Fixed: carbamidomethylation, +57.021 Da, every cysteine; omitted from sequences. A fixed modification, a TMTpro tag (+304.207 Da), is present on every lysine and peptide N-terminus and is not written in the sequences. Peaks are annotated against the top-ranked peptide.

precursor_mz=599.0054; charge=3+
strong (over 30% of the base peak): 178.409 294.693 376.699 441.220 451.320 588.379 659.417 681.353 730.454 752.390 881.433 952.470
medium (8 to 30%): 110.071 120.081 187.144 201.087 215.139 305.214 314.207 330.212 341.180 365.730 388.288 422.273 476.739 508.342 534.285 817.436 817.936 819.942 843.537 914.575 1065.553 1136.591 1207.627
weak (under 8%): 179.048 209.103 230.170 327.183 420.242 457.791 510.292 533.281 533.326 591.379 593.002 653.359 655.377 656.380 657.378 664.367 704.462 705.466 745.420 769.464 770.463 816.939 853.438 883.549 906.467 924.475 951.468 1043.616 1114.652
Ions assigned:
* 451.32 = y1
* 588.38 = y2
* 294.69 = y2²⁺
* 659.42 = y3
* 330.21 = y3²⁺
* 730.45 = y4
* 365.73 = y4²⁺
* 843.54 = y5
* 422.27 = y5²⁺
* 914.58 = y6
* 457.79 = y6²⁺
* 1043.62 = y7
* 1114.65 = y8
* 420.24 = b1
* 534.29 = b2
* 681.35 = b3
* 752.39 = b4
* 881.43 = b5
* 952.47 = b6
* 1065.55 = b7
* 1136.59 = b8
* 1207.63 = b9
* 653.36 = a3
* 853.44 = a5
* 924.48 = a6
* 593.00 = prec-H2O³⁺
* 201.09 = int. AE
* 209.10 = int. AH
* 110.07 = imm H
* 120.08 = imm F
* 305.21 = whole tag
Best match: S(fo)NFAEALAAHK (very likely)
PTMs: formylation on S1
Calculated mass: 1793.9921 Da
Intensity explained: 68%
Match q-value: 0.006
Source protein: Protein disulfide-isomerase (P4HB, P07237)
Position in protein: 32-42
Precursor neutral mass: 1793.994 Da
Stretches of unproven order: none

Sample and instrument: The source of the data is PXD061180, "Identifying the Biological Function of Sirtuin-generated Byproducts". Species of origin: Homo sapiens. Recorded for this sample: strain: HCT116; material: cell lysate; extract: soluble fraction after 48-58 °C heat gradient; multiplexed treatments: water control, O-acetyl-ADP-ribose, ADP-ribose, nicotinamide, NAD, AMP (1 mM each). The digest was prepared with trypsin. Spectra were recorded on Orbitrap Fusion Lumos using HCD fragmentation.